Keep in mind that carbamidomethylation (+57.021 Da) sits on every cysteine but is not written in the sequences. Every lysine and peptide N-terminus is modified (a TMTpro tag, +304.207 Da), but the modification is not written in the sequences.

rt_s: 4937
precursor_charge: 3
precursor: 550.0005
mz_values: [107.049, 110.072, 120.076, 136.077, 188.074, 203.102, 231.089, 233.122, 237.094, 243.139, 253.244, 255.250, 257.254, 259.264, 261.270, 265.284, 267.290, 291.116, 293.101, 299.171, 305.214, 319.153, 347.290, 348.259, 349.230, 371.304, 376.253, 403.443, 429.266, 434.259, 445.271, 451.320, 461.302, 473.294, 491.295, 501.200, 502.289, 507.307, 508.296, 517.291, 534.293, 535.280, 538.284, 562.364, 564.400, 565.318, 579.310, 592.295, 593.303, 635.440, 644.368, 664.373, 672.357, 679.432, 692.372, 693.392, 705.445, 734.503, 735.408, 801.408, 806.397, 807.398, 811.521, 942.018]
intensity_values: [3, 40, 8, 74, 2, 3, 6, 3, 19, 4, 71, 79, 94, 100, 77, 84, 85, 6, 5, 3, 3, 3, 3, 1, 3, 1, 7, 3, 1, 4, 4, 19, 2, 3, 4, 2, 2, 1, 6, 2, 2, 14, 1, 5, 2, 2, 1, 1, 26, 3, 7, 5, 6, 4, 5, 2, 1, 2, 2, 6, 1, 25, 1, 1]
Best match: ETHEIVAIK [45%] / ETHEIVALK [45%]
Observed mass: 1646.980 Da
What each peak is (best match): 110.072 immonium H, 305.214 tag ion, 434.259 b1, 451.320 y1, 507.307 a2, 517.291 b2-H2O, 564.400 y2, 635.440 y3, 644.368 a3, 672.357 b3, 734.503 y4, 801.408 b4
Likely interfering peptide: ACGVDYEVK (3+, m/z 550.30): 593.303 b3, 679.432 y3, 692.372 b4, 807.398 b5

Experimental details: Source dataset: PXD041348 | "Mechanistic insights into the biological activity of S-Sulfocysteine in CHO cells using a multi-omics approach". Species of origin: Cricetulus griseus. The sample: run type: fraction series; strain: CHO-K1 GS; material: cells; extract: tryptic peptides, high pH reversed-phase fraction; fraction: fraction 2. Proteins were subjected to digestion with trypsin. What were the spectra measured on? timsTOF Pro.